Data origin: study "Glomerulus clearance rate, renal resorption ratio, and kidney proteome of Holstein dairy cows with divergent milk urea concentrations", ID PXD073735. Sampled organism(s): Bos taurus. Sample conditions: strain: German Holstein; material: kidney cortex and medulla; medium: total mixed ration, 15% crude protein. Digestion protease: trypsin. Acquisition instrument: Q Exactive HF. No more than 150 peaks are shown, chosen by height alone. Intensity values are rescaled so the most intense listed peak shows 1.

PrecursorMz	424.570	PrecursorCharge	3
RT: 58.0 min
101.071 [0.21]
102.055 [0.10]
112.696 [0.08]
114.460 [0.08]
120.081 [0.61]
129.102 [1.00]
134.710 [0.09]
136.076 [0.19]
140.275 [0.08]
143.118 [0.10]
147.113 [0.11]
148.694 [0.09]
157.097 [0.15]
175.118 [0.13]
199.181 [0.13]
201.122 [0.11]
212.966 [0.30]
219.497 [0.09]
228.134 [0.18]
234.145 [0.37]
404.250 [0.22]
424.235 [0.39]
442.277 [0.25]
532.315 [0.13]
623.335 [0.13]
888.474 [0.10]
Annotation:
147.113	y1 +K
234.145	y2 +S
404.250	y4 +AV
888.474	y8
157.097	b2 +GV
129.102	a2
228.134	internal VQ
101.071	imm(Q)
Candidates, best first: {"GVVQDLQQAVSK": 0.99}
Modifications: none
Chemical formula: C54H94N16O19
Cleavages seen: 5 of 11
Neutral mass: 1270.688 Da
Order not shown by the fragments: G1-V2, V3-Q4, D5-Q8, A9-V10